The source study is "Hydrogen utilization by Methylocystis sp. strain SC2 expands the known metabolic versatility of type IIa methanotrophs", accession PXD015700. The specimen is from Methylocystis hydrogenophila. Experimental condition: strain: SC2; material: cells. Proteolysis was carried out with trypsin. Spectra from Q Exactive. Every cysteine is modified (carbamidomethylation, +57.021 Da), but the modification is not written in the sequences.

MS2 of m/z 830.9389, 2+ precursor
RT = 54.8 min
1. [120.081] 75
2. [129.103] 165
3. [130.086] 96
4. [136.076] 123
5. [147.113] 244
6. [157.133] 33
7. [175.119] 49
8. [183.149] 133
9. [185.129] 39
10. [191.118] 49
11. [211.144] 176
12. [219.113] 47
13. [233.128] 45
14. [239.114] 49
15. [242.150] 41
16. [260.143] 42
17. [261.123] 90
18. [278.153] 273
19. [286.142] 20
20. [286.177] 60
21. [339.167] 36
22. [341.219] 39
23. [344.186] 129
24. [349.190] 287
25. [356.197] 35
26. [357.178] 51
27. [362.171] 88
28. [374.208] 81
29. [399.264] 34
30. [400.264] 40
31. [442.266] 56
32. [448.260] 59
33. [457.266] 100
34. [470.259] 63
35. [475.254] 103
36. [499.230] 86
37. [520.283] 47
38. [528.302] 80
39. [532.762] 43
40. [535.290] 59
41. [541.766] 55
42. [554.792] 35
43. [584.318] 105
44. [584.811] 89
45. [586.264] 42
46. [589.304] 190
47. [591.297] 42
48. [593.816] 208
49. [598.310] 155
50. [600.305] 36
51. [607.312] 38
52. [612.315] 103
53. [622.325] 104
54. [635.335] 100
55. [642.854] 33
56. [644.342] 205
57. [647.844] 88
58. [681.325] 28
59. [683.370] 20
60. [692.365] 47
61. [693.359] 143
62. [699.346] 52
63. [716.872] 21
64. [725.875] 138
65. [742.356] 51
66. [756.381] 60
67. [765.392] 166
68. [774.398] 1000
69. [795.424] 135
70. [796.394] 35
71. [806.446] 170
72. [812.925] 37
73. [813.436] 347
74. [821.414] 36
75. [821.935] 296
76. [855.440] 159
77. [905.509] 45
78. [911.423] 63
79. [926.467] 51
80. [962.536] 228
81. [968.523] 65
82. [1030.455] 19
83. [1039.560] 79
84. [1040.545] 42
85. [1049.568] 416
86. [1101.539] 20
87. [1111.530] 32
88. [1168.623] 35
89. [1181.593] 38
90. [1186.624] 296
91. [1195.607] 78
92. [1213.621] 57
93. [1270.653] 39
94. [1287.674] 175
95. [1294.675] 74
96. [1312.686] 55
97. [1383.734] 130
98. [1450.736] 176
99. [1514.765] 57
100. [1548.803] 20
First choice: IPYTHSGVLASSVAMK
Chance of being right: 0.99
Alternative assignments: none close
PTMs: none
Chemical formula: C74H121N19O22S
Theoretical neutral mass: 1659.8654 Da
Intensity explained: 77%
Fragment ions:
  147.113 y1+
  278.153 y2+
  349.190 y3+
  448.260 y4+
  535.290 y5+
  622.325 y6+
  693.359 y7+
  806.446 y8+
  905.509 y9+
  962.536 y10+
  1049.568 y11+
  1186.624 y12+
  593.816 y12++
  1287.674 y13+
  644.342 y13++
  1450.736 y14+
  725.875 y14++
  774.398 y15++
  211.144 b2+
  374.208 b3+
  475.254 b4+
  612.315 b5+
  699.346 b6+
  855.440 b8+
  968.523 b9+
  1039.560 b10+
  520.283 b10++
  1213.621 b12+
  607.312 b12++
  1312.686 b13+
  1383.734 b14+
  692.365 b14++
  1514.765 b15+
  129.103 y1-H2O+
  130.086 y1-NH3+
  260.143 y2-H2O+
  261.123 y2-NH3+
  1168.623 y12-H2O+
  584.811 y12-H2O++
  1270.653 y13-NH3+
  635.335 y13-H2O++
  716.872 y14-H2O++
  765.392 y15-H2O++
  356.197 b3-H2O+
  554.792 b11-H2O++
  1195.607 b12-H2O+
  598.310 b12-H2O++
  1294.675 b13-H2O+
  647.844 b13-H2O++
  683.370 b14-H2O++
  183.149 a2+
  584.318 a5+
  821.935 parent-H2O++
  157.133 int. LA-CO
  185.129 int. LA
  239.114 int. TH
  341.219 int. GVLA
  362.171 int. PYT
  499.230 int. PYTH
  586.264 int. PYTHS
  136.076 immonium Y